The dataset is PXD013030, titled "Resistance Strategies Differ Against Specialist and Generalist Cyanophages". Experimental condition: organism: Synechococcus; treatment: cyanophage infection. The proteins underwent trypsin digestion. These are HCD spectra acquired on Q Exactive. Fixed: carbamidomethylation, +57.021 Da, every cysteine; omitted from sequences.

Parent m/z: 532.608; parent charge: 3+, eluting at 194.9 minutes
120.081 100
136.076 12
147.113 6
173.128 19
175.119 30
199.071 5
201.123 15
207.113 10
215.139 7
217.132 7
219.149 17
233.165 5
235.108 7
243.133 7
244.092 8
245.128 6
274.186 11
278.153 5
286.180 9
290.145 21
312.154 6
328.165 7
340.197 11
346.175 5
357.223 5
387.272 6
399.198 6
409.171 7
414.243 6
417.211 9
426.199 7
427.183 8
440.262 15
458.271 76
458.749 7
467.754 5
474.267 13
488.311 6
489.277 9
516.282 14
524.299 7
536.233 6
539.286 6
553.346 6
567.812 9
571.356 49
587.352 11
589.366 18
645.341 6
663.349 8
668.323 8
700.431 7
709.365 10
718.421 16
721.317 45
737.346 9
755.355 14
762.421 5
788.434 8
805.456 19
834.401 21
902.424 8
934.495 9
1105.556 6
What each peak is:
147.11 y1 +K
278.15 y2 +M
536.23 y4 +EE
721.32 y6 +GQ
834.40 y7 +I
1105.56 y10 +TAV
663.35 b6
762.42 b7 +V
645.34 b6-H2O
219.15 a2
328.17 int(PFT-H2O)
346.18 int(PFT)
417.21 int(PFTA)
516.28 int(PFTAV)
120.08 F immonium
Best match: VFPFTAVIGQEEMK
Chance of being right: 99%
Modifications: none; Molecular formula: C74H114N16O21S; Theoretical neutral mass: 1594.8065 Da; Cleavages seen: 7 of 13; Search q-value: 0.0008